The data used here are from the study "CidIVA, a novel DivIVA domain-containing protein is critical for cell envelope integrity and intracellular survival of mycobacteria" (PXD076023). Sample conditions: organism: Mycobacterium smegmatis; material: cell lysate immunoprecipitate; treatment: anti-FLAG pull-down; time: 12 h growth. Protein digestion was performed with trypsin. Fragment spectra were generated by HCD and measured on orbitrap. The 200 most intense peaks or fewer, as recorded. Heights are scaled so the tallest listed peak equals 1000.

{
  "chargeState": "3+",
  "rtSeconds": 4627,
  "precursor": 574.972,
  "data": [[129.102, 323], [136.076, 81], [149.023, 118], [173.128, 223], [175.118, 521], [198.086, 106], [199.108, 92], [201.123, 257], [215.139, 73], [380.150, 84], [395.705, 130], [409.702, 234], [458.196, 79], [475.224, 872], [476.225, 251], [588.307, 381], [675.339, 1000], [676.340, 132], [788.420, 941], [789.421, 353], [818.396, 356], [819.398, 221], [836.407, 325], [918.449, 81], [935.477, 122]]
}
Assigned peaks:
175.12,y1
475.22,y4
588.31,y5
675.34,y6
788.42,y7
836.41,b7
935.48,b8
458.20,y4-NH3
818.40,b7-H2O
409.70,b7-H2O++
918.45,b8-NH3
173.13,int(TV-CO)
201.12,int(TV)
215.14,int(LT)
136.08,imm. Y
476.23,y4 M+1
676.34,y6 M+1
789.42,y7 M+1
819.40,b7-H2O M+1
Putative IDs:
  KYDLTNTVLSLGQDR (confidence 0.90)
Formula: C74H123N21O26
Monoisotopic mass: 1721.8948 Da
Intensity explained: 88%
Precursor neutral mass: 1721.894 Da